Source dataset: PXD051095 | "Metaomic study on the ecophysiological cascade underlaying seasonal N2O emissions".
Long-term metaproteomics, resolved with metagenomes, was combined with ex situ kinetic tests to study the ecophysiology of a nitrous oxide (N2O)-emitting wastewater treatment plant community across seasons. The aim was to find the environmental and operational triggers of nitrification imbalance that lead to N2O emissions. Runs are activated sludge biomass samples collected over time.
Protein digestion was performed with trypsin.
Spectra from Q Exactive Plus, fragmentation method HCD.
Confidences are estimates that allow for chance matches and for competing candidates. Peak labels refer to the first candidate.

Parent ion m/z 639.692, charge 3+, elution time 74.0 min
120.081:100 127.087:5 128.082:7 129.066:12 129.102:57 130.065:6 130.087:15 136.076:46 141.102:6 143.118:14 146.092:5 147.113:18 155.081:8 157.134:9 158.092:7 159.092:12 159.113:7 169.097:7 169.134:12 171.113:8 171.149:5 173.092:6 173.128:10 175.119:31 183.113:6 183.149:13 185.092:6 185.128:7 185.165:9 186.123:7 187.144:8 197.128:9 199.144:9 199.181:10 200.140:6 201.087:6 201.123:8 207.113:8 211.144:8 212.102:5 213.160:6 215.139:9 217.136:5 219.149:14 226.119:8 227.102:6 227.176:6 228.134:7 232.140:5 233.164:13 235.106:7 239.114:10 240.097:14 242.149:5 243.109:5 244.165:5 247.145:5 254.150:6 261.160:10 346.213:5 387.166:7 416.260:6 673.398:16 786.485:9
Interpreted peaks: y_1 +R (175.119); y_2 +G (232.140); y_4 +AL (416.260); y_7 +GTV (673.398); y_8 +L (786.485); y_1-NH3 (158.092); b_2-H2O (239.114); b_2-NH3 (240.097); b_3-NH3 (387.166); int ALG (242.149); imm F (120.081)
Putative IDs:
#1 QQFVGLQSDKLGTVALGR (good, 90%)
Chemical formula: C84H141N25O26 | Calculated mass: 1916.0480 Da | Intensity explained: 29% | Bonds covered: 5 of 17 | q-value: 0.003 | Order taken from the database: Q1-K10, G12-V14, A15-L16